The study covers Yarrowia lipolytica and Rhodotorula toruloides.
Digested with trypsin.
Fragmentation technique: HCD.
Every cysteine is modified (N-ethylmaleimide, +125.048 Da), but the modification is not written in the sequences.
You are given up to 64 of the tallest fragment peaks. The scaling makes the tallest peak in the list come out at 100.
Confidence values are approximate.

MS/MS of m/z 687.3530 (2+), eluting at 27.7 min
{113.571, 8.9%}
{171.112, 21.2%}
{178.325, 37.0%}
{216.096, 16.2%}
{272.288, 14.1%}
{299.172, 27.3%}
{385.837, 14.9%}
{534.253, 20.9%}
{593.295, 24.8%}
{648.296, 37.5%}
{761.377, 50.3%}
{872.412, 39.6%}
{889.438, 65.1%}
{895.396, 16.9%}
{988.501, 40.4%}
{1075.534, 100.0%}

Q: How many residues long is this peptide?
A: A total of 14 residues.

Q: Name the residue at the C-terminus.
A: K (lysine).

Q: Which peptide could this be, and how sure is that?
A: {"VAQSVQLNGASDGK": "almost certain"}

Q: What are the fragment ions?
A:
  171.112 b2
  216.096 internal QS
  299.172 b3
  534.253 y6
  593.295 y12-H2O++
  648.296 y7
  761.377 y8
  872.412 y9-NH3
  889.438 y9
  988.501 y10
  1075.534 y11

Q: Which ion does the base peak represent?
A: m/z 1075.534 is identified as y11, representing the last 11 residues (SVQLNGASDGK), charge 1+.